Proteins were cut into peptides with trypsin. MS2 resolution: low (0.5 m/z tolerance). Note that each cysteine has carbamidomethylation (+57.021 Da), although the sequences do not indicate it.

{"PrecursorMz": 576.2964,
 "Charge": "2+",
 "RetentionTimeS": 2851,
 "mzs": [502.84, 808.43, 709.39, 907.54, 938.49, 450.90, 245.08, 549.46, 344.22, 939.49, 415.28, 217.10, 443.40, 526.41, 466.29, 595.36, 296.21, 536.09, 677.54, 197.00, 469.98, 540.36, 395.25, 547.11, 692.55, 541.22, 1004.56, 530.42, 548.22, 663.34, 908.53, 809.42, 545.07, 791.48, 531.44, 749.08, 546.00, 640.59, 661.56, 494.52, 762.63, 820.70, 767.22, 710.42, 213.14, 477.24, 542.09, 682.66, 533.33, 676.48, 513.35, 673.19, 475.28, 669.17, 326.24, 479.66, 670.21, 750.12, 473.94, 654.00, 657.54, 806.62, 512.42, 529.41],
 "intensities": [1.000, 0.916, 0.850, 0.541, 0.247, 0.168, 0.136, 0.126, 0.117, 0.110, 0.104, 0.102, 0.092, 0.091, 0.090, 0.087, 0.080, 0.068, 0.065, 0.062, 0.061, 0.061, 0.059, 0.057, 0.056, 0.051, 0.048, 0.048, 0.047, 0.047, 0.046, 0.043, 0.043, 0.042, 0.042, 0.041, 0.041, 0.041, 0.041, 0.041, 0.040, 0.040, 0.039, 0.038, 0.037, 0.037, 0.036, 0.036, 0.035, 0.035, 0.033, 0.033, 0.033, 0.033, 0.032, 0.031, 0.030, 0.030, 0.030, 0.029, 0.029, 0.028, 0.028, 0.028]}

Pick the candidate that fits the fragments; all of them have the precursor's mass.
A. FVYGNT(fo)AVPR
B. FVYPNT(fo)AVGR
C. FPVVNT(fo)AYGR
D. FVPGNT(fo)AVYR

Answer: C
Count the b and y ions that match: 3 for A, 4 for B, 11 for C and 4 for D.

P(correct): 90%
Identified fragments: 395.25 [y3]; 466.29 [y4]; 595.36 [y5]; 709.39 [y6]; 808.43 [y7]; 907.54 [y8]; 1004.56 [y9]; 502.84 [y9^2]; 245.08 [b2]; 344.22 [b3]; 443.40 [b4]; 791.48 [y7-17]; 326.24 [b3-18]; 540.36 [b5-17]; 217.10 [a2]; 415.28 [a4]; 529.41 [a5]; 710.42 [y6 isotope]; 809.42 [y7 isotope]; 908.53 [y8 isotope]